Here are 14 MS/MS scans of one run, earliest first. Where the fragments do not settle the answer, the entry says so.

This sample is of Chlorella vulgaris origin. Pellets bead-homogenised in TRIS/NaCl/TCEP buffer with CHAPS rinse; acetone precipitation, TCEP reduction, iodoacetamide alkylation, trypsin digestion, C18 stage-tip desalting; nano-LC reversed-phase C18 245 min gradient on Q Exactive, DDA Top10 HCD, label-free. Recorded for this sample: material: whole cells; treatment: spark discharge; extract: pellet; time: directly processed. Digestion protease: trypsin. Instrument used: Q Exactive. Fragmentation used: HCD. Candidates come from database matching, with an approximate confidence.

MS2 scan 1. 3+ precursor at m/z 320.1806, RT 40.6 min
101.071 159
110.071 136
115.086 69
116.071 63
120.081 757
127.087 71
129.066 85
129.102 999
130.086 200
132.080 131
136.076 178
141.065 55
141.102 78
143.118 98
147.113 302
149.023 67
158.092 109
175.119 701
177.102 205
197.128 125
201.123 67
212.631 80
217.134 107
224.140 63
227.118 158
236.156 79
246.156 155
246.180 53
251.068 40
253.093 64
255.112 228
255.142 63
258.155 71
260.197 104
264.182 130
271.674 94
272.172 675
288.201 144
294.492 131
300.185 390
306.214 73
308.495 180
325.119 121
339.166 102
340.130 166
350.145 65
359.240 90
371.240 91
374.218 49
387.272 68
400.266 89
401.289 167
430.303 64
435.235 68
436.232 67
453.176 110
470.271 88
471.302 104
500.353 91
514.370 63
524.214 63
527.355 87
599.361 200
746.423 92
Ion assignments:
Imm-F 120.081
y1-NH3 158.092
y1 175.119
y4²⁺ 236.156
y2-NH3 255.142
y5²⁺ 271.674
y2 272.172
y6²⁺ 300.185
y3 400.266
y4 471.302
y6 599.361
y7 746.423
Leading candidate: NPFGAAKPR isolated at M+1
Est. probability: 0.99
Next best: n/a
Bond coverage: 7 of 8

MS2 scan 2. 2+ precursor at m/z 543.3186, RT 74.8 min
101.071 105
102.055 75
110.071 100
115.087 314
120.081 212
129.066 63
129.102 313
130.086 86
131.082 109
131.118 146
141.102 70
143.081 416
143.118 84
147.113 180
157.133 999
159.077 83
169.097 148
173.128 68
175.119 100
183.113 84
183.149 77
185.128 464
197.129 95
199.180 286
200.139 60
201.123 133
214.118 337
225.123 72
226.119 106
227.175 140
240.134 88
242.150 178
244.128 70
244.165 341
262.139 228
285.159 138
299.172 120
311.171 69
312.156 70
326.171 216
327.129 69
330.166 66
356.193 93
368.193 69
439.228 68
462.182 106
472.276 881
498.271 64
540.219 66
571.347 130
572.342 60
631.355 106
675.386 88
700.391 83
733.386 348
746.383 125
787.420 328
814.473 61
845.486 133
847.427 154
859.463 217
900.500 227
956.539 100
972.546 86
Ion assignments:
Imm-E 102.055
y1-H2O 129.102
y1-NH3 130.086
y1 147.113
a2 157.133
b2 185.128
y2-H2O 244.128
y2 262.139
internal LSE-H2O 312.156
internal EVP 326.171
internal LSE 330.166
y4 472.276
y5 571.347
y6 700.391
y7 787.420
y8 900.500
Leading candidate: AILSEVPLDK isolated at M+1
Est. probability: 0.99
Next best: n/a
Bond coverage: 7 of 9

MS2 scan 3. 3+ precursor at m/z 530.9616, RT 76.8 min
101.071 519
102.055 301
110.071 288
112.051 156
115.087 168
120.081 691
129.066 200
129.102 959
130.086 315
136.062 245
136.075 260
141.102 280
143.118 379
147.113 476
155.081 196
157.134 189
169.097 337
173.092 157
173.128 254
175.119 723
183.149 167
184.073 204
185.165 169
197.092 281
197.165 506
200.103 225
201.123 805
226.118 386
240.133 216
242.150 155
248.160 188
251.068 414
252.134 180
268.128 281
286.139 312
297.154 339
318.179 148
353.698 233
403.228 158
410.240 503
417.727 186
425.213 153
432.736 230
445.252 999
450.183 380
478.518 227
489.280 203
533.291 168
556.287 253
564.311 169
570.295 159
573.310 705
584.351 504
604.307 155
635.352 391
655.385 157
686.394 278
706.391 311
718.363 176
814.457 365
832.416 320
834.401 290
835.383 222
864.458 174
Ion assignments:
a1 101.071
b1 129.066
y1 175.119
internal GAA 200.103
b2 226.118
internal GAL 242.150
b3 297.154
b4 410.240
internal PGAAAG 425.213
y5 445.252
b5-H2O 489.280
y6-NH3 556.287
b6 564.311
y6 573.310
b7 635.352
y7 686.394
b8 706.391
y9 814.457
Leading candidate: [Carbamidomethyl]-APALPGAAAGALQGAAAR
Est. probability: 0.65
Next best: n/a

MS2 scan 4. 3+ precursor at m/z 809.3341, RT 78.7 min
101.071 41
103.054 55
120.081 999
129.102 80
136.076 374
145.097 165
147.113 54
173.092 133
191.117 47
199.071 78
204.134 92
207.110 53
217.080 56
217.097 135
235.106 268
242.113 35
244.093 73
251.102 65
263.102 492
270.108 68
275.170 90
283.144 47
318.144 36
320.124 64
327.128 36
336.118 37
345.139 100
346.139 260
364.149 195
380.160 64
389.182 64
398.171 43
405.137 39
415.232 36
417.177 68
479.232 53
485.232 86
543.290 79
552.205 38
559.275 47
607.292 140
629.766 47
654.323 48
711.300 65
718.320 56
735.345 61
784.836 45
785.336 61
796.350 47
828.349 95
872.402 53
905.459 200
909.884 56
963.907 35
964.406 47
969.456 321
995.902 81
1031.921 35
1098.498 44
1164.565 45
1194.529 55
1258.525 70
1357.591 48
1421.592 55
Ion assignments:
Imm-Q 101.071
Imm-F 120.081
y1-H2O 129.102
Imm-Y 136.076
internal TA-CO 145.097
y1 147.113
internal TA 173.092
internal DT-H2O 199.071
y2 204.134
internal DT 217.080
a2 235.106
internal AGD 244.093
internal YS 251.102
b2 263.102
y3 275.170
internal GDY 336.118
internal DTAG 345.139
b3-H2O 346.139
b3 364.149
internal YSF-H2O 380.160
internal YSF 398.171
y5-CH4SO 415.232
b4-H2O 417.177
y5 479.232
y10²⁺ 485.232
y7-CH4SO 543.290
y7 607.292
y12²⁺ 629.766
y13²⁺ 711.300
y8-NH3 718.320
y8 735.345
y14²⁺ 784.836
y14²⁺ iso1 785.336
y15-CH4SO²⁺ 796.350
y15²⁺ 828.349
y9 872.402
y10-CH4SO 905.459
y16²⁺ 909.884
y18-CH4SO²⁺ 963.907
y18-CH4SO²⁺ iso1 964.406
y10 969.456
y18²⁺ 995.902
y11 1098.498
y12-CH4SO 1194.529
y12 1258.525
y13-CH4SO 1357.591
y13 1421.592
Leading candidate: FDTAGDYSFYC[Carbamidomethyl]EPHQGAGM[Oxidation]AGK isolated at M+1
Est. probability: 0.99
Next best: n/a
Bond coverage: 17 of 21

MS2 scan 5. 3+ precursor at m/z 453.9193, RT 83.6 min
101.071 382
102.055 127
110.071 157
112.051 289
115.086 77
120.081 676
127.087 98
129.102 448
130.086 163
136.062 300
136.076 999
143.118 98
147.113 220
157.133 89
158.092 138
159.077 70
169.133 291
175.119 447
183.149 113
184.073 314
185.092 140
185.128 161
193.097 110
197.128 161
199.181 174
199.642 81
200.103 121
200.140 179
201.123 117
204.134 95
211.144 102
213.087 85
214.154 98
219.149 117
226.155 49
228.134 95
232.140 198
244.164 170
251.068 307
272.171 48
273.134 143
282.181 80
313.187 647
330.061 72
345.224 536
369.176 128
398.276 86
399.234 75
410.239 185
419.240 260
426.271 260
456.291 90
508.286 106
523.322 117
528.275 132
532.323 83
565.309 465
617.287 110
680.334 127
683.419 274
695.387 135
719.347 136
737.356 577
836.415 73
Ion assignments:
Imm-Q 101.071
Imm-Y 136.076
a2 157.133
y1-NH3 158.092
internal PV-CO 169.133
y1 175.119
internal IP-CO 183.149
b2 185.128
internal PV 197.128
internal AQ 200.103
internal IP 211.144
y2 232.140
b3 313.187
y3 345.224
internal PVGD 369.176
a4 398.276
internal AQIP 410.239
b4 426.271
y4 508.286
b5 523.322
y5 565.309
y6 680.334
y7-H2O 719.347
y7 737.356
Leading candidate: IAQIPVGDGYLGR isolated at M+1
Est. probability: 0.99
Next best: n/a
Bond coverage: 11 of 12

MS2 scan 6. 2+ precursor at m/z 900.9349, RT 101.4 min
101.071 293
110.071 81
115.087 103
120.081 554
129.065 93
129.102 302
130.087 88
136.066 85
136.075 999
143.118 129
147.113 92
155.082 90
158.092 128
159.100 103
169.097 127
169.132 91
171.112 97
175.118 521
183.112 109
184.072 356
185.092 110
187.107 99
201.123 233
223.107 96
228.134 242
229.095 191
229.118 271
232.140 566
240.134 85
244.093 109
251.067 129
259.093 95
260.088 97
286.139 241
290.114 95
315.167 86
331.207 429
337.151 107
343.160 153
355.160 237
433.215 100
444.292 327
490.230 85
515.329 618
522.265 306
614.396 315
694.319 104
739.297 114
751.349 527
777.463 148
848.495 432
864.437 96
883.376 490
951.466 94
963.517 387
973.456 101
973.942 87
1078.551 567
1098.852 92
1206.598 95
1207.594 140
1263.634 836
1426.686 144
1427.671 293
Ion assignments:
Imm-Q 101.071
Imm-Y 136.075
internal VA-CO 143.118
y1-NH3 158.092
internal VA 171.112
y1 175.118
a2 201.123
b2 229.118
y2 232.140
internal QD 244.093
internal DGS 260.088
b3 286.139
y3 331.207
b4-H2O 355.160
y4 444.292
y5 515.329
y6 614.396
y7 777.463
y8 848.495
y9 963.517
y10 1078.551
y11 1206.598
y11 iso1 1207.594
y12 1263.634
y13 1426.686
Leading candidate: LDGSYGQDDAYVALVGR isolated at M+2
Est. probability: 0.99
Next best: n/a
Bond coverage: 15 of 16

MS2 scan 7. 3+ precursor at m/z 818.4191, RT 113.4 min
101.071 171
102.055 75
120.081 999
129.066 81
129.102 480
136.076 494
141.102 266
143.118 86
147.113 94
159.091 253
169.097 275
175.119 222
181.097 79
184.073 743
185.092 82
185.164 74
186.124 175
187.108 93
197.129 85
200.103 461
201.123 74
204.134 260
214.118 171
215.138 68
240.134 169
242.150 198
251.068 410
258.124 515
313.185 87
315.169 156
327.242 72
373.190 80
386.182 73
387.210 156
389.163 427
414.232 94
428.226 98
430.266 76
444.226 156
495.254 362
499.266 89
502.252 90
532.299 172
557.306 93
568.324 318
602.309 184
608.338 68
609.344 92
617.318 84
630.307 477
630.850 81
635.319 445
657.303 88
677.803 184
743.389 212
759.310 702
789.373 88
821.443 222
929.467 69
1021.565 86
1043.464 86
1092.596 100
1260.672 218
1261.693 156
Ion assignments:
Imm-Q 101.071
Imm-E 102.055
Imm-F 120.081
y1-H2O 129.102
Imm-Y 136.076
y1 147.113
y2-H2O 186.124
y2-NH3 187.108
b2 200.103
y2 204.134
internal PAA 240.134
b3 313.185
y3-NH3 315.169
internal SLNV 414.232
y4 495.254
y5 608.338
y5 iso1 609.344
y12²⁺ 630.850
y7 821.443
y9 1021.565
b10 1043.464
y10 1092.596
y12 1260.672
Leading candidate: AQIEETQGADFPAASLNVIYQGK isolated at M+3
Est. probability: 0.90
Next best: n/a
Bond coverage: 11 of 22

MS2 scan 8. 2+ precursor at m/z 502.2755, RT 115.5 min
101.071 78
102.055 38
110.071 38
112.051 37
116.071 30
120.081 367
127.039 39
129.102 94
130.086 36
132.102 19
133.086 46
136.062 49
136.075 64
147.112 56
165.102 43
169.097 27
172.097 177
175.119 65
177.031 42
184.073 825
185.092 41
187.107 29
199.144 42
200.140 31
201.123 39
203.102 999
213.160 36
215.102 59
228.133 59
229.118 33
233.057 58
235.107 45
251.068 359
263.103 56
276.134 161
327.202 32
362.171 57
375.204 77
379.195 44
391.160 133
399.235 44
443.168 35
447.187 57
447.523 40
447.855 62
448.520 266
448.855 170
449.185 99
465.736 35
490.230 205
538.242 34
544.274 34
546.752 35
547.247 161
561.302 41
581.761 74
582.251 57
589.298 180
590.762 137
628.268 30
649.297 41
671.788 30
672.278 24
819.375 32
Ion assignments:
Imm-Q 101.071
Imm-F 120.081
y2-H2O 185.092
a2 187.107
y2 203.102
b2 215.102
internal QVV 327.202
b3 362.171
internal FQV 375.204
internal DFQ 391.160
b4 490.230
a5 561.302
b5 589.298
Leading candidate: VDFQVVIPS
Est. probability: 0.98
Next best: n/a
Bond coverage: 5 of 8

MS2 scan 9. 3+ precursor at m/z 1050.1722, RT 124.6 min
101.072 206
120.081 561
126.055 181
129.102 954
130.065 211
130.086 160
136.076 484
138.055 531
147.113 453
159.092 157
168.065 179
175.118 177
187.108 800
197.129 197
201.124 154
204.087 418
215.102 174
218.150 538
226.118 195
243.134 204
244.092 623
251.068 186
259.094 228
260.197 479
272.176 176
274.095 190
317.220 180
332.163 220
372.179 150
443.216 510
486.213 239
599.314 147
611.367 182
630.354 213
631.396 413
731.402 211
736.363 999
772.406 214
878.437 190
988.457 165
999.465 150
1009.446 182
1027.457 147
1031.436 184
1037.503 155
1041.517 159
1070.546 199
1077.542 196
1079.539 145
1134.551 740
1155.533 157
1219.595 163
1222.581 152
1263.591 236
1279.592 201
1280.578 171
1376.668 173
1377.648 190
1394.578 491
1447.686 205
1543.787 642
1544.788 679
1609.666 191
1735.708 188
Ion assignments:
a2 101.072
y1-H2O 129.102
y1-NH3 130.086
y1 147.113
y2-NH3 201.124
y2 218.150
b3 244.092
y3 317.220
b5 486.213
y6 630.354
y7 731.402
y8 878.437
b10-H2O 1027.457
y10 1077.542
y11 1134.551
b12-H2O 1155.533
y12 1263.591
y13 1376.668
Leading candidate: GADLESTELEGANLSNAVLEGAQM[Oxidation]TNAQVAK isolated at M+1
Est. probability: 0.35
Next best: GADLESTELEGANLSN[Deamidated]AVLEGAQM[Oxidation]TNAQVAK [0.25]; GADLESTELEGAN[Deamidated]LSNAVLEGAQM[Oxidation]TNAQVAK [0.25]

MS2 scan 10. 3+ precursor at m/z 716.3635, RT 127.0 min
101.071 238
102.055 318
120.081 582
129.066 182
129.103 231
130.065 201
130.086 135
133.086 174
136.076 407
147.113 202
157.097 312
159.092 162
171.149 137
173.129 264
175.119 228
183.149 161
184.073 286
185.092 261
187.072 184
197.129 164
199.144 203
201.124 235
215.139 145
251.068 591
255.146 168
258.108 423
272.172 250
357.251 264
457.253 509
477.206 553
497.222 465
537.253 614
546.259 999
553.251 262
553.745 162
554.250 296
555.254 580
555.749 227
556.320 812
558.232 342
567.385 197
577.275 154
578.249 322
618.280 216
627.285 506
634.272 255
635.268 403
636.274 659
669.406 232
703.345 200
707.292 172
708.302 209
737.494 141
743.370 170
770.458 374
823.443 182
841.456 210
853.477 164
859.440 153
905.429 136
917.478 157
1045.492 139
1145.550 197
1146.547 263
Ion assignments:
a2 101.071
Imm-E 102.055
b2 129.066
y1 175.119
y2-NH3 255.146
b3 258.108
y2 272.172
y4 457.253
y5 556.320
y6 669.406
y7 770.458
Leading candidate: AGELSAEELESIM[Oxidation]TIVANPR isolated at M+1
Est. probability: 0.90
Next best: n/a
Bond coverage: 8 of 19

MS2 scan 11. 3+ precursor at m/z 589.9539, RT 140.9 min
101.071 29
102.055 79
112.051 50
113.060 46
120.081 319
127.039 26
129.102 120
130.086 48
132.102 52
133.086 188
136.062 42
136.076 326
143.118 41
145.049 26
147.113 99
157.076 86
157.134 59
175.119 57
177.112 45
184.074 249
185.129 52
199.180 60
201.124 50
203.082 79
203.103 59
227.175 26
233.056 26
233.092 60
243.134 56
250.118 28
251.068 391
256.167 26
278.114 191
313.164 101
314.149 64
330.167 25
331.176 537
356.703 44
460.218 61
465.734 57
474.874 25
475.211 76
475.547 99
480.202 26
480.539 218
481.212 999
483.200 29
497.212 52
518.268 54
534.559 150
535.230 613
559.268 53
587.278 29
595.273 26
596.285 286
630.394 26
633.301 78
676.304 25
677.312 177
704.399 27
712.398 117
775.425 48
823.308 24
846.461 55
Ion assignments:
Imm-E 102.055
y1-H2O 129.102
y1-NH3 130.086
Imm-Y 136.076
y1 147.113
a2 250.118
b2 278.114
y2-H2O 331.176
b4-H2O 460.218
y5 704.399
y6 775.425
b7 823.308
y7 846.461
Leading candidate: YNISDDDVAALLEW[Oxidation]K
Est. probability: 0.40
Next best: n/a

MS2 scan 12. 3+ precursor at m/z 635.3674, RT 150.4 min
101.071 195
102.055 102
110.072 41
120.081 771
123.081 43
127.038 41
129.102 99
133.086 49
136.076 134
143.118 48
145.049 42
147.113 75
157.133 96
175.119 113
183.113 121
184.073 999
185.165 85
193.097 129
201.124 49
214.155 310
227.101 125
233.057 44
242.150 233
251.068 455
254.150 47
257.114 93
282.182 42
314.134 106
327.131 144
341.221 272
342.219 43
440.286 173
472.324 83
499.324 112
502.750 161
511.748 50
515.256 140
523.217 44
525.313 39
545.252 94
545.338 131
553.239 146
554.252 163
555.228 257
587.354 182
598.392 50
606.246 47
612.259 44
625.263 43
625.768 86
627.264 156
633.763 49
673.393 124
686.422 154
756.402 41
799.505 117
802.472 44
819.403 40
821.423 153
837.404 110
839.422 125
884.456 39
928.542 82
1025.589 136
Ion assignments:
a1 101.071
Imm-E 102.055
y1 175.119
a2 214.155
b2 242.150
internal PND 327.131
b3 341.221
y3-NH3 342.219
b4 440.286
y4 472.324
y5 587.354
y6 686.422
y7 799.505
y8 928.542
y9 1025.589
Leading candidate: [Carbamidomethyl]-ALVVLPNDPELVDILAR
Est. probability: 0.75
Next best: n/a

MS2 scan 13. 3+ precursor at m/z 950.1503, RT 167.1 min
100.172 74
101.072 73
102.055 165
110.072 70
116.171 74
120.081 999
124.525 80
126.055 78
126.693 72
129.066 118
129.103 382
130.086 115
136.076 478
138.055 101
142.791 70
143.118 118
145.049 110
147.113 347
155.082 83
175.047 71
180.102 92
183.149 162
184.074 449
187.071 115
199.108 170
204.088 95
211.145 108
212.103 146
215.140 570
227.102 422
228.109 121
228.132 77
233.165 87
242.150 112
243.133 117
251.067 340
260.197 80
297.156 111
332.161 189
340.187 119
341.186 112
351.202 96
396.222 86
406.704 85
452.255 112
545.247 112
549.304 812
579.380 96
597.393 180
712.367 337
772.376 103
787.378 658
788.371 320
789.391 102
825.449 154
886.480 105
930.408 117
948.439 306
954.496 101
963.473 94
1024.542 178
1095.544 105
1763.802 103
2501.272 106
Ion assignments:
Imm-Q 101.072
a1 102.055
Imm-H 110.072
Imm-F 120.081
y1-H2O 129.103
y1-NH3 130.086
Imm-Y 136.076
y1 147.113
a2 215.140
b2 243.133
internal LM[Oxidation]A 332.161
b3 340.187
y4 452.255
y5 549.304
y6 712.367
y7 825.449
y9 1024.542
Leading candidate: EIPLPHEFLFNPELM[Oxidation]AQLYPSFAK isolated at M+1
Est. probability: 0.65
Next best: EIPLPHEFLFN[Deamidated]PELM[Oxidation]AQLYPSFAK [0.20]

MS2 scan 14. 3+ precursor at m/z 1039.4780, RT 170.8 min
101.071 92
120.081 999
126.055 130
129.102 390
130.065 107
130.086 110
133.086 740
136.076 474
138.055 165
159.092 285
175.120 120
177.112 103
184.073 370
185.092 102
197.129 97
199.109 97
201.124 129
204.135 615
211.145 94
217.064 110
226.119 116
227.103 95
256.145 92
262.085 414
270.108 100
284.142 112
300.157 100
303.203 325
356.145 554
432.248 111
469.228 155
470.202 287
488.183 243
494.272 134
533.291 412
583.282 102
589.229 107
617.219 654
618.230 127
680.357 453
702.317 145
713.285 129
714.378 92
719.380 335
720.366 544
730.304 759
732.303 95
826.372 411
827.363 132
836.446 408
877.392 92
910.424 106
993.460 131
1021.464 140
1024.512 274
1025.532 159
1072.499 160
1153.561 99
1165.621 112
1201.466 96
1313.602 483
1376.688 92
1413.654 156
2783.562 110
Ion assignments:
Imm-F 120.081
y1-H2O 129.102
y1-NH3 130.086
Imm-W 159.092
y2 204.135
internal IP 211.145
internal PE 227.103
b2 262.085
internal GEI 300.157
y3 303.203
internal PEE 356.145
y4 432.248
internal PEEI 469.228
internal PWGE 470.202
b4 488.183
y5 533.291
internal PWGEI 583.282
a5 589.229
b5 617.219
y6 680.357
b6-NH3 713.285
b6 730.304
b7 827.363
y8 836.446
y10 1024.512
y11 1153.561
y12 1313.602
Leading candidate: M[Oxidation]NPEEIPWGEIGADFVC[Carbamidomethyl]ESTGVFTEVGK isolated at M+2
Est. probability: 0.99
Next best: n/a
Bond coverage: 14 of 27